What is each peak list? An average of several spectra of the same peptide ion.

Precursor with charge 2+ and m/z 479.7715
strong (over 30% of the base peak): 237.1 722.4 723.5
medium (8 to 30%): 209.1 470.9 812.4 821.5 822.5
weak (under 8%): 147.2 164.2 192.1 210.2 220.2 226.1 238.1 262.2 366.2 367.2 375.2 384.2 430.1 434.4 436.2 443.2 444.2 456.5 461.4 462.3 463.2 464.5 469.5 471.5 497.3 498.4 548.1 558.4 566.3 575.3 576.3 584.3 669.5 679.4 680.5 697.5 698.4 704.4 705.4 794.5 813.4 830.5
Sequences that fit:
1. HVFLSLDK (prob. 0.99)
Modified residues: none
Molecular formula: C45H71N11O12
Explained intensity: 86%
From protein: Probable methionine--tRNA ligase, cytoplasmic (rar1, Q9UUF2)
Species: Schizosaccharomyces pombe
Annotated peaks: 722.4 [y6]; 237.1 [b2]; 723.5 [y6 isotope]; 821.5 [y7]; 209.1 [a2]; 470.9 [precursor-18^2+]; 812.4 [b7]; 822.5 [y7 isotope]; 366.2 [b3-18]; 575.3 [y5]; 462.3 [y4]; 813.4 [b7 isotope]; 262.2 [y2]; 697.5 [b6]; 497.3 [b4]; 679.4 [b6-18]; 384.2 [b3]; 584.3 [b5]; 566.3 [b5-18]; 704.4 [y6-18]; 367.2 [b3-18 isotope]; 463.2 [y4 isotope]; 698.4 [b6 isotope]; 680.5 [b6-18 isotope]; 498.4 [b4 isotope]

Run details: The sample derives from Schizosaccharomyces pombe. Precursor fragmentation: CID. The fragment scans are low resolution (about ±0.5 m/z).